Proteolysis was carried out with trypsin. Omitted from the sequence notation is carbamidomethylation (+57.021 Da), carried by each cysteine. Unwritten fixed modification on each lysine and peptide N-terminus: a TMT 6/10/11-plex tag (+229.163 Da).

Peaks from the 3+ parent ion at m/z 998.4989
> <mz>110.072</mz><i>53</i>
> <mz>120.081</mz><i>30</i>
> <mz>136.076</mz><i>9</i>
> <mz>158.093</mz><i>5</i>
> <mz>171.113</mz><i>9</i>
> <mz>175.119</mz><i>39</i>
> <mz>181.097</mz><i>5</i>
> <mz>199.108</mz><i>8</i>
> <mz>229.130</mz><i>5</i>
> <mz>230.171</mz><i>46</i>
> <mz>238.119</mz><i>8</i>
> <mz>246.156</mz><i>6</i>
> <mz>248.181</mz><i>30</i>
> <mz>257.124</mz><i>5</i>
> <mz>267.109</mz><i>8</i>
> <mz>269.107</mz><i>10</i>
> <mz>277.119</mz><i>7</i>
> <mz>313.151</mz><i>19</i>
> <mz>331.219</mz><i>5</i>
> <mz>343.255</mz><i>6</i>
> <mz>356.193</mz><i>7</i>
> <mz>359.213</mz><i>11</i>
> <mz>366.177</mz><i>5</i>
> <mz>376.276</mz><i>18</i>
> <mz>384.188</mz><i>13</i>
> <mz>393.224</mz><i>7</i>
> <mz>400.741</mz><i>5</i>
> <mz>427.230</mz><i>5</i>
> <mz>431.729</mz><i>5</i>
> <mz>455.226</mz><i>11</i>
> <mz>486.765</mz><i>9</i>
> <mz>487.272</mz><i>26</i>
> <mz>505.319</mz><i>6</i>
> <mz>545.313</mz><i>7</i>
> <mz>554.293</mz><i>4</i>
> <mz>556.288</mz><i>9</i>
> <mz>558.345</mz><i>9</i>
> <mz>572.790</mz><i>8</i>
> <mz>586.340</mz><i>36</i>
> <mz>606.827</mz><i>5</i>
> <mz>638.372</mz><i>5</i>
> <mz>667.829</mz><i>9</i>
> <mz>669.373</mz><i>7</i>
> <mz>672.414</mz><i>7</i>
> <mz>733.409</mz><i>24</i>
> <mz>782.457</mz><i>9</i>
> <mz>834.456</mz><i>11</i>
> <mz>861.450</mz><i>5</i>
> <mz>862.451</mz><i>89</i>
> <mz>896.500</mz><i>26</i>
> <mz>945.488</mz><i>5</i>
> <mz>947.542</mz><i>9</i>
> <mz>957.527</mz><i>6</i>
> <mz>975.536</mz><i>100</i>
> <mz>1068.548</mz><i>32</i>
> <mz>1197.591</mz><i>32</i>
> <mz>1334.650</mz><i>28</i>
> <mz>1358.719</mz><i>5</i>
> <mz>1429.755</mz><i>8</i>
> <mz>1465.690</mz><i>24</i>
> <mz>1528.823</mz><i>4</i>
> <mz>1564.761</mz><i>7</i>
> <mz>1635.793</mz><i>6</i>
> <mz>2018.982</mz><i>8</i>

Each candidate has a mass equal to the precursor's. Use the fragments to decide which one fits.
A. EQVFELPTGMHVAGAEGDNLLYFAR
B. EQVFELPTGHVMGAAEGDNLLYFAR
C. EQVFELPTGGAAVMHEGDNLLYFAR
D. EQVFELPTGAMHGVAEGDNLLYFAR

C; EQVFELPTGGAAVMHEGDNLLYFAR. Matched b and y ions: 16 for A, 16 for B, 24 for C and 16 for D.

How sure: 0.90
Peak identities:
| m/z | ion |
|---|---|
| 110.072 | immonium H |
| 120.081 | immonium F |
| 136.076 | immonium Y |
| 158.093 | y1-17 |
| 171.113 | int(AV) |
| 175.119 | y1 |
| 181.097 | int(PT-18) |
| 199.108 | int(PT) |
| 229.130 | y2-17 |
| 230.171 | intact tag |
| 246.156 | y2 |
| 257.124 | int(GGAA) |
| 267.109 | int(HE) |
| 269.107 | int(MH) |
| 277.119 | int(FE) |
| 313.151 | int(PTGG) |
| 331.219 | a1 |
| 359.213 | b1 |
| 384.188 | int(PTGGA) |
| 393.224 | y3 |
| 455.226 | int(PTGGAA) |
| 487.272 | b2 |
| 556.288 | y4 |
| 558.345 | a3 |
| 586.340 | b3 |
| 667.829 | y11^2 |
| 669.373 | y5 |
| 733.409 | b4 |
| 782.457 | y6 |
| 834.456 | a5 |
| 862.451 | b5 |
| 896.500 | y7 |
| 947.542 | a6 |
| 957.527 | b6-18 |
| 975.536 | b6 |
| 1068.548 | y9 |
| 1197.591 | y10 |
| 1334.650 | y11 |
| 1358.719 | b11 |
| 1429.755 | b12 |
| 1465.690 | y12 |
| 1528.823 | b13 |
| 1564.761 | y13 |
| 1635.793 | y14 |
| 2018.982 | y19 |